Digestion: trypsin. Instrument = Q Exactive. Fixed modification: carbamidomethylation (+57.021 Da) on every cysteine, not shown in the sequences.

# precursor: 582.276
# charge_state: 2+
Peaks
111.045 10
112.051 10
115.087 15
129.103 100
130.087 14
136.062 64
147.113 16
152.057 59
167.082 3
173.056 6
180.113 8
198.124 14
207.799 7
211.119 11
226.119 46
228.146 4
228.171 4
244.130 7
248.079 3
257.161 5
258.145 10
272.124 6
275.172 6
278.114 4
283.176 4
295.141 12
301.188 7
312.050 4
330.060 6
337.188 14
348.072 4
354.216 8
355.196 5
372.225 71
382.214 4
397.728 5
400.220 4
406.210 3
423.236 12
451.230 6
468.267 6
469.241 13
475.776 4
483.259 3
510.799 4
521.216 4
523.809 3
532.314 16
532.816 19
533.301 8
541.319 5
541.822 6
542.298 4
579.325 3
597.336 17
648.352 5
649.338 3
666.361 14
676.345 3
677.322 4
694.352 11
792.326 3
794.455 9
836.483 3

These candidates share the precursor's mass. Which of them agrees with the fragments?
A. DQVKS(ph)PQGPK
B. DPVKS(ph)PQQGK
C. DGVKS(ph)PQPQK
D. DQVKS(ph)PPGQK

Choose C, DGVKS(ph)PQPQK. b and y ions with a match: 2 for A, 1 for B, 8 for C and 2 for D.

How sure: 99%
Peak annotations:
129.103,y1-H2O
130.087,y1-NH3
147.113,y1
173.056,b2
244.130,a3
257.161,y2-H2O
258.145,y2-NH3
272.124,b3
275.172,y2
354.216,y3-H2O
355.196,y3-NH3
372.225,y3
397.728,y7-H3PO4++
400.220,b4
451.230,PQPQ internal
469.241,b5-H3PO4
475.776,y9-H3PO4++
483.259,y4-NH3
521.216,KS(ph)PQ internal
597.336,y5
666.361,y6-H3PO4
694.352,b7-H3PO4
792.326,b7
794.455,y7-H3PO4